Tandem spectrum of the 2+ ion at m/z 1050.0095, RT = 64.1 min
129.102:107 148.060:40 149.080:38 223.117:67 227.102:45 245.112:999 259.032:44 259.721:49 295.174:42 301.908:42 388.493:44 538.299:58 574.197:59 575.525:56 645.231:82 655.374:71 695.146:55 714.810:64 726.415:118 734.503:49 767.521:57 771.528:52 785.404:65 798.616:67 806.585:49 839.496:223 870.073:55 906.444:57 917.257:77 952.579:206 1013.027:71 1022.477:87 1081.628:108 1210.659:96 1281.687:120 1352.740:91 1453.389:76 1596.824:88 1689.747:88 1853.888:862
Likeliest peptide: IKQADVALLEEAADEEEPE 99%
Modified residues: none
Error: +4.3 ppm
Explained intensity: 48%
Backbone bonds with an ion: 11 of 18
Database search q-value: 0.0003
Source protein: E3 ubiquitin-protein ligase TRIM32 (TRIM32, F6RLZ6)
Taxon: Bos taurus
Precursor neutral mass: 2098.004 Da
Fragment matches:
y2 245.112
b8 839.496
b9 952.579
b12 1281.687
b7 726.415
b10 1081.628
b11 1210.659
b13 1352.740
b15 1596.824
b6 655.374
b5-H2O 538.299
y2-H2O 227.102
y1 148.060

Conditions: Species: Bos taurus. No enzymatic digestion preceded the measurement of these peptides.